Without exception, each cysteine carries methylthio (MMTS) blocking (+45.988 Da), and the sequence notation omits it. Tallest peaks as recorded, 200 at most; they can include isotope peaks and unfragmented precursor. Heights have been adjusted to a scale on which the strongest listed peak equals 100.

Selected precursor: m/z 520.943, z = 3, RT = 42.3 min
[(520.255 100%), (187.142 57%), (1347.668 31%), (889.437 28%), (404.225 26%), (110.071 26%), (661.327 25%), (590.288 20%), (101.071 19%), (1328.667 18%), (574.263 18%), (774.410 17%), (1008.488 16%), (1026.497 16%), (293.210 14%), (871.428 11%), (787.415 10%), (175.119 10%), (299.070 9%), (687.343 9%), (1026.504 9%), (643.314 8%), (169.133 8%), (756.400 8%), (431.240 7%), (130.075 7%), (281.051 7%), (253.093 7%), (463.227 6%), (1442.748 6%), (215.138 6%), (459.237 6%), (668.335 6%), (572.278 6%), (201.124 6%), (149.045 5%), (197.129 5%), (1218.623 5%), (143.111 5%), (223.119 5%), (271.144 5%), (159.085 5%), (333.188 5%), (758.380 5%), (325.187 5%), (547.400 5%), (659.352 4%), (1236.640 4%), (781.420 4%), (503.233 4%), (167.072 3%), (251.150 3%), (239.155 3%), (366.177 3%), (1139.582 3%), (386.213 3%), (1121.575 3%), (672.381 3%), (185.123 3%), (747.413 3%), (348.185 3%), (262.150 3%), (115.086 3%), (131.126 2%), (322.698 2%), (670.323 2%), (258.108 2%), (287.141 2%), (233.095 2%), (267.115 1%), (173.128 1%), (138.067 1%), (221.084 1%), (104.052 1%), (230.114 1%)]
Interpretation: T[Dehydrated]LQPLHDLAADAASR (prob. 60%); alternatively TLQPLHD[Dehydrated]LAADAASR (prob. 15%); alternatively another sequence or form (prob. 25%)
Too few site-determining ions to place the modification firmly.
Precursor neutral mass: 1559.807 Da
Fragment matches (best match):
| m/z | ion |
|---|---|
| 1347.668 | y13-NH3 |
| 889.437 | y9 |
| 404.225 | y4 |
| 110.071 | imm H |
| 661.327 | y7 |
| 590.288 | y6 |
| 101.071 | imm Q |
| 774.410 | y8 |
| 1008.488 | y10-H2O |
| 1026.497 | y10 |
| 871.428 | y9-H2O |
| 787.415 | b7 |
| 175.119 | y1 |
| 643.314 | y7-H2O |
| 169.133 | a2 |
| 756.400 | y8-H2O |
| 253.093 | HD internal |
| 463.227 | PLHD internal |
| 572.278 | y6-H2O |
| 197.129 | b2 |
| 1218.623 | y12-H2O |
| 333.188 | y3 |
| 325.187 | b3 |
| 1236.640 | y12 |
| 251.150 | LH internal |
| 366.177 | LHD internal |
| 1139.582 | y11 |
| 386.213 | y4-H2O |
| 1121.575 | y11-H2O |
| 672.381 | b6 |
| 262.150 | y2 |
| 258.108 | AAD internal |
| 230.114 | AAS internal |

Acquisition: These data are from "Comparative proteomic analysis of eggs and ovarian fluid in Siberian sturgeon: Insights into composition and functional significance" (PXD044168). Sample: Acipenser baerii. The protein sample was treated with trypsin for digestion. Spectrometer: Orbitrap Exploris 480.